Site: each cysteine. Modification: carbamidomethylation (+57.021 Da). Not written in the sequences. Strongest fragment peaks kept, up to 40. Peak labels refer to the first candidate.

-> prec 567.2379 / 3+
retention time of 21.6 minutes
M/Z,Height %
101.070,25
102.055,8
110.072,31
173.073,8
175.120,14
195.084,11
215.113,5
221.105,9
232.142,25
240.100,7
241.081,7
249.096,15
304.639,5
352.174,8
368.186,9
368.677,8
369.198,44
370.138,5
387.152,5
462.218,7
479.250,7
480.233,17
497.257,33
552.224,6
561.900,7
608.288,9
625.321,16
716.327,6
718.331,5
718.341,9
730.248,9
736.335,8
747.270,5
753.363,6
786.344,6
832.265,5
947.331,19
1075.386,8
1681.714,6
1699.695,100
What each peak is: 101.070: imm Q, 102.055: imm E, 175.120: y1, 241.081: b2, 368.677: y5²⁺, 608.288: b6-NH3, 625.321: b6, 718.331: y5-H2O, 736.335: y5, 947.331: b9-NH3, 1075.386: y8, 1699.695: precursor
Rank 1: [Gln->pyro-Glu]-QEASLLGS[Phospho]DEM[Oxidation]ERR, probability 85%
Modifications: cyclisation to pyroglutamate on the N-terminus, phosphorylation on S8 and oxidation on M11
Molecular formula: C64H107N20O30PS
Monoisotopic mass: 1698.6920 Da
Precursor error: -0.1 ppm
Intensity explained: 42%
Bonds covered: 4 of 13
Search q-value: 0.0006

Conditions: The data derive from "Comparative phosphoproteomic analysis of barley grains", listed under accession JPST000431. The study asks how abscisic acid signalling through protein phosphorylation changes during after-ripening, when barley seed dormancy is lost. Phosphoproteomes of embryos from barley grains were compared. Sample details: organism: Hordeum vulgare; material: seed embryo; extract: phosphopeptide enrichment (HAMMOC). The proteins had been digested by trypsin. The spectra were recorded on TripleTOF 5600.